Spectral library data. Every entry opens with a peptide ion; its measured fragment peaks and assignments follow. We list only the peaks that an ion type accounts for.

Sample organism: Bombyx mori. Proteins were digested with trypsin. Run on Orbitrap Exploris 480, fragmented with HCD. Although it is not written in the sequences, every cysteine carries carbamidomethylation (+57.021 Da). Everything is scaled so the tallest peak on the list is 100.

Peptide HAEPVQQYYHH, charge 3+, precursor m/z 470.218
156.077,"71" [y1]
181.110,"13" [a2]
209.104,"89" [b2]
267.639,"6" [b5^2]
275.126,"45" [y2-H2O]
293.137,"25" [y2]
298.139,"8" [internal AEP]
320.137,"44" [b3-H2O]
326.173,"5" [internal EPV]
338.147,"100" [b3]
365.653,"7" [y5-NH3^2]
417.187,"11" [b4-H2O]
435.200,"57" [b4]
456.200,"17" [y3]
464.193,"18" [internal YYH]
506.276,"14" [a5]
534.269,"55" [b5]
592.255,"6" [internal QYYH]
619.262,"18" [y4]
662.328,"13" [b6]
730.300,"17" [y5-NH3]
747.320,"8" [y5]
858.355,"15" [y6-NH3]
Probability correct: 99%

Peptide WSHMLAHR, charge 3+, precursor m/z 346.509
110.072,"99" [imm(H)]
112.087,"10" [imm(R-NH3)]
156.593,"9" [y2^2]
158.092,"16" [y1-NH3]
159.092,"69" [imm(W)]
175.119,"100" [y1]
295.152,"9" [y2-NH3]
312.178,"28" [y2]
340.833,"7" [precursor-NH3^3]
356.139,"9" [internal SHM]
382.703,"12" [y6^2]
383.216,"41" [y3]
411.179,"5" [b3]
426.218,"7" [y7^2]
496.301,"41" [y4]
627.341,"57" [y5]
Probability correct: 99%